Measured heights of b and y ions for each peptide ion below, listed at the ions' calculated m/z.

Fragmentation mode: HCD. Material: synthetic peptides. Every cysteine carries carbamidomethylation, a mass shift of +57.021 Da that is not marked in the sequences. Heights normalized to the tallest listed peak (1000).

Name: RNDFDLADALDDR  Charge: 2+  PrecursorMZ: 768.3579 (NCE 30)
Peak: 175.119 / 440 <y(1)>
Peak: 271.151 / 30 <b(2)>
Peak: 290.146 / 1000 <y(2)>
Peak: 386.178 / 330 <b(3)>
Peak: 405.173 / 30 <y(3)>
Peak: 533.247 / 30 <b(4)>
Peak: 589.294 / 540 <y(5)>
Peak: 648.274 / 440 <b(5)>
Peak: 704.321 / 30 <y(6)>
Peak: 761.358 / 50 <b(6)>
Peak: 775.358 / 30 <y(7)>
Peak: 832.395 / 50 <b(7)>
Peak: 888.442 / 310 <y(8)>
Peak: 947.422 / 500 <b(8)>
Peak: 1003.469 / 10 <y(9)>
Peak: 1018.459 / 70 <b(9)>
Peak: 1131.543 / 50 <b(10)>
Peak: 1150.537 / 210 <y(10)>
Peak: 1246.570 / 550 <b(11)>
Peak: 1265.564 / 20 <y(11)>
Peak: 1361.597 / 170 <b(12)>
Peak: 1379.607 / 70 <y(12)>

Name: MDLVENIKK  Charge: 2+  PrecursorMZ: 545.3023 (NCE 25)
Peak: 147.113 / 214 <y(1)>
Peak: 247.075 / 1000 <b(2)>
Peak: 275.208 / 143 <y(2)>
Peak: 360.159 / 643 <b(3)>
Peak: 422.269 / 786 <y(7)^2>
Peak: 459.227 / 71 <b(4)>
Peak: 479.782 / 357 <y(8)^2>
Peak: 502.335 / 143 <y(4)>
Peak: 631.377 / 500 <y(5)>
Peak: 730.446 / 428 <y(6)>
Peak: 843.530 / 357 <y(7)>
Peak: 958.557 / 286 <y(8)>

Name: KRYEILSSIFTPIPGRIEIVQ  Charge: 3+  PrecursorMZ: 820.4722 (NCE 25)
Peak: 147.076 / 645 <y(1)>
Peak: 246.145 / 200 <y(2)>
Peak: 456.269 / 244 <y(8)^2>
Peak: 489.274 / 89 <b(8)^2>
Peak: 545.816 / 200 <b(9)^2>
Peak: 561.338 / 355 <y(10)^2>
Peak: 611.861 / 178 <y(11)^2>
Peak: 619.351 / 355 <b(10)^2>
Peak: 669.874 / 1000 <b(11)^2>
Peak: 685.396 / 22 <y(12)^2>
Peak: 718.401 / 133 <b(12)^2>
Peak: 774.943 / 556 <b(13)^2>
Peak: 803.477 / 44 <b(6)>
Peak: 814.478 / 422 <y(7)>
Peak: 911.531 / 755 <y(8)>
Peak: 977.541 / 44 <b(8)>
Peak: 1024.615 / 44 <y(9)>
Peak: 1051.094 / 89 <b(18)^2>
Peak: 1090.625 / 111 <b(9)>
Peak: 1107.636 / 244 <b(19)^2>
Peak: 1121.668 / 778 <y(10)>
Peak: 1157.170 / 267 <b(20)^2>
Peak: 1222.715 / 133 <y(11)>
Peak: 1237.694 / 67 <b(10)>
Peak: 1338.742 / 67 <b(11)>
Peak: 1369.784 / 67 <y(12)>

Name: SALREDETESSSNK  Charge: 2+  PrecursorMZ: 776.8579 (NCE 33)
Peak: 147.113 / 360 <y(1)>
Peak: 159.076 / 100 <b(2)>
Peak: 261.156 / 680 <y(2)>
Peak: 348.188 / 490 <y(3)>
Peak: 428.262 / 140 <b(4)>
Peak: 435.220 / 340 <y(4)>
Peak: 516.236 / 120 <b(9)^2>
Peak: 522.252 / 400 <y(5)>
Peak: 557.304 / 80 <b(5)>
Peak: 651.294 / 140 <y(6)>
Peak: 672.331 / 610 <b(6)>
Peak: 752.342 / 150 <y(7)>
Peak: 801.374 / 520 <b(7)>
Peak: 881.385 / 220 <y(8)>
Peak: 902.421 / 260 <b(8)>
Peak: 996.412 / 110 <y(9)>
Peak: 1031.464 / 1000 <b(9)>
Peak: 1118.496 / 500 <b(10)>
Peak: 1125.454 / 80 <y(10)>
Peak: 1205.528 / 520 <b(11)>
Peak: 1292.560 / 520 <b(12)>
Peak: 1406.603 / 450 <b(13)>